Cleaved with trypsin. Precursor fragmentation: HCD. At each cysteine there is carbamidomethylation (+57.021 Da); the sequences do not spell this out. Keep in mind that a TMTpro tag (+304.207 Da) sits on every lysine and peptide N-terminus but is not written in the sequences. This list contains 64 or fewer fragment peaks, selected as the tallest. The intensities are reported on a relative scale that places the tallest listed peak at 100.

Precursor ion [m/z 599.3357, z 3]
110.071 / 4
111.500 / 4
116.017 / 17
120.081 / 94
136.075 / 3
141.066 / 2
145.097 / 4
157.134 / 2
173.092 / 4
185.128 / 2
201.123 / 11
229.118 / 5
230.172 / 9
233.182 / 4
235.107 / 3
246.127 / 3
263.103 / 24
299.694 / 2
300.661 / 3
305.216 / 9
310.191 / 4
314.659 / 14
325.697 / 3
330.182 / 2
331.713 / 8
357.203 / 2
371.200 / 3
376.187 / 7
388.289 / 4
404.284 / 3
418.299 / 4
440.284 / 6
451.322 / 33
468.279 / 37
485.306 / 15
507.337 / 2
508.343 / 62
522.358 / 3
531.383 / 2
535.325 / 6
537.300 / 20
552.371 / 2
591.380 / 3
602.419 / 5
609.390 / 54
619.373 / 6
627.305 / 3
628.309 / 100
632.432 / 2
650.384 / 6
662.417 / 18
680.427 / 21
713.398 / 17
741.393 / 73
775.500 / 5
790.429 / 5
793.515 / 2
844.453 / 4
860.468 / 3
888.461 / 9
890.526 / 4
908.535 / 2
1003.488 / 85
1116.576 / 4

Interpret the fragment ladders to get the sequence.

Precursor (3+) at m/z 599.3357: neutral mass 1794.985 Da.

y ladder, read from the C-terminal end, beginning with water plus a proton (19.018):
y1 451.322: +432.304 = K(+304.21)
y2 508.343: +57.021 = G
y3 609.390: +101.047 = T
y4 680.427: +71.037 = A
y5 793.515: +113.088 = L/I
y6 908.535: +115.020 = D
Gap between the last y ion and the whole peptide (MH+): 887.46 = a gap of unknown composition

b series | from N-terminus | start H+ (1.007):
b1 468.279: +467.272 = Y with the terminal +304.21
b2 628.309: +160.030 = C(+57.02)
b3 741.393: +113.084 = L/I
b4 888.461: +147.068 = F
b5 1003.488: +115.027 = D
b6 1116.576: +113.088 = L/I

Assigned peptide YCIFDLATGK, theoretical mass 1794.984 Da. The steps do not tell L from I, so the letters chosen there are not shown by the ladders.

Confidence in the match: high, 99%
Identified fragments: 120.08 F immonium | 136.08 Y immonium | 145.10 internal-AT-CO | 157.13 internal-LA-CO | 173.09 internal-AT | 185.13 internal-LA | 201.12 internal-DL-CO | 229.12 internal-DL | 235.11 internal-FD-CO | 263.10 internal-FD | 305.22 tag ion | 331.71 y4-H2O²⁺ | 376.19 internal-IFD | 440.28 a1 | 451.32 y1 | 468.28 b1 | 508.34 y2 | 591.38 y3-H2O | 609.39 y3 | 628.31 b2 | 662.42 y4-H2O | 680.43 y4 | 713.40 a3 | 741.39 b3 | 775.50 y5-H2O | 793.52 y5 | 860.47 a4 | 888.46 b4 | 890.53 y6-H2O | 908.54 y6 | 1003.49 b5 | 1116.58 b6